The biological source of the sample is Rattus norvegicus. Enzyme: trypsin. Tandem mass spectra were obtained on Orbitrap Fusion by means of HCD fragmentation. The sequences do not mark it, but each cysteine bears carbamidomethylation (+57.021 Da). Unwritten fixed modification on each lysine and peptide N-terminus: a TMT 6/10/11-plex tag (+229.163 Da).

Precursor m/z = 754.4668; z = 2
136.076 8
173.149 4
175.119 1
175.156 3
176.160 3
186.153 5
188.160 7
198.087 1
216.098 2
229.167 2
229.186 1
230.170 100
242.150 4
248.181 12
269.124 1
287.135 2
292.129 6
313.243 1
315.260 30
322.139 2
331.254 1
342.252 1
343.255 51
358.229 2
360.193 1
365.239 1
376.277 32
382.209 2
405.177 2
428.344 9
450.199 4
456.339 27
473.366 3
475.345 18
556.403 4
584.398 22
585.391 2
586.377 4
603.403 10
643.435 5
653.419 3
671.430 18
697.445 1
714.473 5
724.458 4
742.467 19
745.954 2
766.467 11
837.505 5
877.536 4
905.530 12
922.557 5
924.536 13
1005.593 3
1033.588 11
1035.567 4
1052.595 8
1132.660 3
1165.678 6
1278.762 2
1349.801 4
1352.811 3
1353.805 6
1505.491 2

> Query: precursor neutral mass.
The value is 1506.919 Da, the product of (m/z − 1.00728) and 2.

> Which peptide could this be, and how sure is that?
LIQSAYQVK [0.99]

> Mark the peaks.
y1 = 376.277; y2 = 475.345; y3 = 603.403; y4 = 766.467; y5 = 837.505; y6 = 924.536; y7 = 1052.595; y8 = 1165.678; b1 = 343.255; b2 = 456.339; b3 = 584.398; b4 = 671.430; b5 = 742.467; b6 = 905.530; b7 = 1033.588; b8 = 1132.660; y3-H2O = 585.391; y3-NH3 = 586.377; y7-NH3 = 1035.567; b4-H2O = 653.419; b5-H2O = 724.458; a1 = 315.260; a2 = 428.344; a3 = 556.403; a4 = 643.435; a5 = 714.473; a6 = 877.536; a7 = 1005.593; precursor-NH3^2 = 745.954; int(QS-H2O) = 198.087; int(QS) = 216.098; int(IQ) = 242.150; int(QSA-H2O) = 269.124; int(QSA) = 287.135; int(YQ) = 292.129; int(SAY) = 322.139; int(QSAY) = 450.199; immonium Y = 136.076; intact tag = 230.170

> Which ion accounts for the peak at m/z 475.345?
You are looking at y2 at m/z 475.345, which corresponds to the last 2 residues (VK), charge 1+.

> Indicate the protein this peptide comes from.
Ecotropic viral integration site 5 (Evi5, A0A8I5ZM01), residues 422 to 430.